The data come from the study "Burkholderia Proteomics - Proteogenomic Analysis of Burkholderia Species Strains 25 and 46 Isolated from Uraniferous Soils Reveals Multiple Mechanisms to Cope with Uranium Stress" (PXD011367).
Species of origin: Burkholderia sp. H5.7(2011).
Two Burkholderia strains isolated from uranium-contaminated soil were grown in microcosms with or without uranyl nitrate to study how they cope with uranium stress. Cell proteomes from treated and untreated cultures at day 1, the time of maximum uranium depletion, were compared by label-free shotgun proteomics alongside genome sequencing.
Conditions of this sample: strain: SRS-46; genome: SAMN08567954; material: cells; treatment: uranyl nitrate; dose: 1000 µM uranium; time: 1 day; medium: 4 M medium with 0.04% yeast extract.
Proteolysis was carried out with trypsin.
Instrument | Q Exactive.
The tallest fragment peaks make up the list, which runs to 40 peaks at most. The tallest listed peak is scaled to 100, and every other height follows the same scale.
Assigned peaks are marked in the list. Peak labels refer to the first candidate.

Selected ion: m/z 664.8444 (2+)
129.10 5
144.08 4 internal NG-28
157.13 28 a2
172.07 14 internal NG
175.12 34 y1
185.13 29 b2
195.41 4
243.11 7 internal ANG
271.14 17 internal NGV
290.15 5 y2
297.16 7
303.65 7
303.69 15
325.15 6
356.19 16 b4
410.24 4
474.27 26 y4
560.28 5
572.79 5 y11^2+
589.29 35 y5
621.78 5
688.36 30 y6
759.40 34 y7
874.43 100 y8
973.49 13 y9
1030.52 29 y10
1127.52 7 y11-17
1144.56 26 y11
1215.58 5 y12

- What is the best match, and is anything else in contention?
  1) IANGVDAVDAIN[+0.9840]R, 99%

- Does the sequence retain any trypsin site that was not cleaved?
  No.